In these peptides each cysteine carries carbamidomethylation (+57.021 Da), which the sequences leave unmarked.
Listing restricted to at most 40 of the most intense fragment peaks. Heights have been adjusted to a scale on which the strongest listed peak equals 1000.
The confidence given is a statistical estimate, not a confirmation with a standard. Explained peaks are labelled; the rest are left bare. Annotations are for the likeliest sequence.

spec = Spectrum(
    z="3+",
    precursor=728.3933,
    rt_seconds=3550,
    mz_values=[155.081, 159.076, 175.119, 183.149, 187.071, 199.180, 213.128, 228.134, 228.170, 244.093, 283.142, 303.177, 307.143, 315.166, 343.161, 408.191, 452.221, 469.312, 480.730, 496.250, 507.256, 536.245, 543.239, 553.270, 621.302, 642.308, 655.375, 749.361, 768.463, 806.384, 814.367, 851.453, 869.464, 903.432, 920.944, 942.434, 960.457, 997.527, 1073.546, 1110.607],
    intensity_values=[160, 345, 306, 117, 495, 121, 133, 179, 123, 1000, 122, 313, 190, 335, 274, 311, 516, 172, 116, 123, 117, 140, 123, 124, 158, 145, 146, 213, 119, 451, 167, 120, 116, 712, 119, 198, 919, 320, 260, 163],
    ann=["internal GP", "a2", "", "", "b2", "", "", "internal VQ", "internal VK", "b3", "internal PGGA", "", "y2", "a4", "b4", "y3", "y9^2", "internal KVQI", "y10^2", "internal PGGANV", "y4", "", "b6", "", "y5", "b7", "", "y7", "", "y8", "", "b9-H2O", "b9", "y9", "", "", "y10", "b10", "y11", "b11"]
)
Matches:
1. DAGVAEVKVQIIGPGGANVTCK: highly likely, 90%
Calculated mass: 2182.1416 Da
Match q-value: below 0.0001
Order not shown by the fragments: D1-A2, A5-E6, K8-V9, G16-A17, C21-K22

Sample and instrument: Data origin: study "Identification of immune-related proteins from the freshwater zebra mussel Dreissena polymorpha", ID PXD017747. The sample was taken from Dreissena polymorpha. The digest was prepared with trypsin. The data come from Q Exactive HF.